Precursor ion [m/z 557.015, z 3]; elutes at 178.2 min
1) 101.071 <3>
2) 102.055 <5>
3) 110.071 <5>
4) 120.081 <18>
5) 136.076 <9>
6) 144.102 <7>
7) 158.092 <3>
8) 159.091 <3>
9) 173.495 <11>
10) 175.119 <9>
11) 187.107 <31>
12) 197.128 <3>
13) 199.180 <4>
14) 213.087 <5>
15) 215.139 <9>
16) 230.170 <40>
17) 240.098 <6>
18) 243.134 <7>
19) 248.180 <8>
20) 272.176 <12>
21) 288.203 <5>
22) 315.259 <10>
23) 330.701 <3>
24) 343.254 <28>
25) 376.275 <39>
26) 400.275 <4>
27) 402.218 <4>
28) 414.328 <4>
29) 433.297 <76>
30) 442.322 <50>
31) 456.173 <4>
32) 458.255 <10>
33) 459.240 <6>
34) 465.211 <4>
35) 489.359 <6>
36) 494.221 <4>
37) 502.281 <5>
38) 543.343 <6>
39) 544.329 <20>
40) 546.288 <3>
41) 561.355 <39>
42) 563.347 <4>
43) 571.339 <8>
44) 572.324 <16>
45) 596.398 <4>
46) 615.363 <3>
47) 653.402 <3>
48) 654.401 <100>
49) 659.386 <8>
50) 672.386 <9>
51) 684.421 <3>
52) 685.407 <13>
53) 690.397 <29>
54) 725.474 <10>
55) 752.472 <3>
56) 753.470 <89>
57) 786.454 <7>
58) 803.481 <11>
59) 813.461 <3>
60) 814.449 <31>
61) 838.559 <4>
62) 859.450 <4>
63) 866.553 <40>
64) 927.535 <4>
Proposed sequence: [TMT6plex]-IVPN[Deamidated]VLLEQGK[TMT6plex] (confidence 0.98)
Modified residues: a TMT 6/10/11-plex tag on the N-terminus, deamidation on N4 and a TMT 6/10/11-plex tag on K11; Molecular formula: C71[13C]8H135N15[15N]2O21; Explained intensity: 69%; Neutral mass: 1668.023 Da; Order not fixed by the main ion series: P3-N4
Matched peaks: 654.401 -> b4 | 753.470 -> b5 | 433.297 -> y2 | 442.322 -> b2 | 866.553 -> b6 | 230.170 -> tag ion | 376.275 -> y1 | 561.355 -> y3 | 690.397 -> y4 | 343.254 -> b1 | 544.329 -> y3-NH3 | 803.481 -> y5 | 315.259 -> a1 | 725.474 -> a5 | 672.386 -> y4-H2O | 215.139 -> int(LE-CO) | 786.454 -> y5-NH3 | 243.134 -> int(LE) | 543.343 -> y3-H2O | 102.055 -> E immonium | 213.087 -> int(PN[Deamidated]) | 838.559 -> a6 | 414.328 -> a2 | 197.128 -> int(VP) | 101.071 -> Q immonium

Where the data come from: Organism of origin: Sus scrofa domesticus. The enzyme used for digestion was trypsin. How were the spectra acquired? On Orbitrap Fusion, using HCD.